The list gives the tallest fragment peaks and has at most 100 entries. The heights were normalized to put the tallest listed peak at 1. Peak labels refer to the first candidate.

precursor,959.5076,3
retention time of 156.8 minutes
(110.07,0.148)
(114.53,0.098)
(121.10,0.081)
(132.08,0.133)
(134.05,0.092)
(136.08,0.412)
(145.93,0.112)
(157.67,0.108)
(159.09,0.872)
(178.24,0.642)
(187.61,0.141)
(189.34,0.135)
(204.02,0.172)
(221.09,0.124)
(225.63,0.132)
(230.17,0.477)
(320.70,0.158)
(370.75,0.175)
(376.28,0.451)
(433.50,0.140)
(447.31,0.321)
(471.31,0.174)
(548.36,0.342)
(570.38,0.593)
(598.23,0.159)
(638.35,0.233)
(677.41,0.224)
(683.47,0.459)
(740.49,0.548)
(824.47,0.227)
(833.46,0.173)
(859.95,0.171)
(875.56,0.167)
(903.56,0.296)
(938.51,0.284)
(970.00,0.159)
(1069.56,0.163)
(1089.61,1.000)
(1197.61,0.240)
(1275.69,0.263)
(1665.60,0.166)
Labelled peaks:
136.08  immonium Y
159.09  immonium W
221.09  GY internal
230.17  intact tag
376.28  y1
447.31  y2
471.31  b3
548.36  y3
570.38  b4
677.41  y4
683.47  b5
740.49  b6
824.47  y5
875.56  a7
903.56  b7
938.51  y6
1069.56  y7
1089.61  b9
1197.61  y8
1275.69  b10
Top hit: [TMT6plex]-GALVLGYEGWLAGYQMNFETAK[TMT6plex]
Confidence: confident, 99%
Elemental formula: C128[13C]8H204N28[15N]2O36S
Bond coverage: 15 of 21
Observed mass: 2875.501 Da
Stretches of unproven order: G1-L3, E8-G9, L11-Y14

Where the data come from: Taxon: Felis catus. Sample details: material: kidney medulla. The proteins had been digested by trypsin. Instrument used: Orbitrap Fusion Lumos.